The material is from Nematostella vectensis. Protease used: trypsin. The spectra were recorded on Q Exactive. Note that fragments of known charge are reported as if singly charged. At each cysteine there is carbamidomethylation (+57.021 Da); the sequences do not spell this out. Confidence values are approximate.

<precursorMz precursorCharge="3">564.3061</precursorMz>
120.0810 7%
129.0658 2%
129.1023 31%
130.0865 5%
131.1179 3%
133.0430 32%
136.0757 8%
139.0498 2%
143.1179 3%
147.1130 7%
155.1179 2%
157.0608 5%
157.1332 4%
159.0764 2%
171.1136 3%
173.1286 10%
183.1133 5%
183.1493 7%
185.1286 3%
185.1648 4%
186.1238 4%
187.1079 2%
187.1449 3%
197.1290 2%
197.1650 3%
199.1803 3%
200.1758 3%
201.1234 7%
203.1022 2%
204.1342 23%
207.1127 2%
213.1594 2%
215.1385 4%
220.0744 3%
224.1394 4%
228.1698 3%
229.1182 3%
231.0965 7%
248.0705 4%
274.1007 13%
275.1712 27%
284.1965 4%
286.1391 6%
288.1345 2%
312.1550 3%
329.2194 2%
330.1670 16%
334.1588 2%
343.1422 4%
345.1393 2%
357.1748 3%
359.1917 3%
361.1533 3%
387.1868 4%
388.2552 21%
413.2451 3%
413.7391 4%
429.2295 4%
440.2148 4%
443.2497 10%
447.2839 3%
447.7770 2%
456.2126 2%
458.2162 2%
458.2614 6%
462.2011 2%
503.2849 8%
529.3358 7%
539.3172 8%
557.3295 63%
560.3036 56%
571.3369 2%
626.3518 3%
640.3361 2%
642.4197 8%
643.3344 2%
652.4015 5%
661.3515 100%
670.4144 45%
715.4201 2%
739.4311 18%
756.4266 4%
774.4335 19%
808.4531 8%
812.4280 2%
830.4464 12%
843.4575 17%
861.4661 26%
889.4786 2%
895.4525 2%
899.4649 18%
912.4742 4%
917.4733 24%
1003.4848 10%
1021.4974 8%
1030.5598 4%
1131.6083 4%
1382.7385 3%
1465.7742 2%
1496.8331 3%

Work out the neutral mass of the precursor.
1689.896 Da, from (m/z − 1.00728) × 3.

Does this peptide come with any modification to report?
Negative.

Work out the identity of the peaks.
{"147.1130": "y1 +K", "204.1342": "y2 +G", "275.1712": "y3 +A", "388.2552": "y4 +L", "503.2849": "y5 +D", "560.3036": "y6 +G", "661.3515": "y7 +T", "774.4335": "y8 +L", "861.4661": "y9 +S", "1021.4974": "y10 +C", "228.1698": "b2 +KV", "329.2194": "b3 +T", "458.2614": "b4 +E", "557.3295": "b5 +V", "670.4144": "b6 +L", "830.4464": "b7 +C", "917.4733": "b8 +S", "1030.5598": "b9 +L", "1131.6083": "b10 +T", "129.1023": "y1-18", "130.0865": "y1-17", "186.1238": "y2-18", "187.1079": "y2-17", "643.3344": "y7-18", "756.4266": "y8-18", "843.4575": "y9-18", "1003.4848": "y10-18", "539.3172": "b5-18", "652.4015": "b6-18", "812.4280": "b7-18", "899.4649": "b8-18", "200.1758": "a2", "529.3358": "a5", "642.4197": "a6", "889.4786": "a8", "129.0658": "internal AG", "157.1332": "internal LA-28", "159.0764": "internal TG", "173.1286": "internal VT-28", "183.1133": "internal VT-18", "185.1286": "internal LA", "185.1648": "internal VL-28", "187.1449": "internal LT-28", "197.1290": "internal LT-18", "201.1234": "internal VT", "203.1022": "internal TE-28", "213.1594": "internal VL", "215.1385": "internal LT", "220.0744": "internal CS-28", "229.1182": "internal EV", "231.0965": "internal TE", "248.0705": "internal CS", "274.1007": "internal TGD", "286.1391": "internal GDL", "312.1550": "internal VTE-18", "330.1670": "internal VTE", "343.1422": "internal LCS-18", "357.1748": "internal GDLA", "359.1917": "internal SLTG", "361.1533": "internal LCS", "387.1868": "internal LTGD", "443.2497": "internal TEVL", "462.2011": "internal CSLT", "133.0430": "immonium C(cam)"}

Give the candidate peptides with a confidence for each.
KVTEVLCSLTGDLAGK, 99%

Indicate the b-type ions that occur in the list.
b2, b3, b4, b5, b6, b7, b8, b9 and b10.

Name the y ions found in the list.
y1, y2, y3, y4, y5, y6, y7, y8, y9 and y10.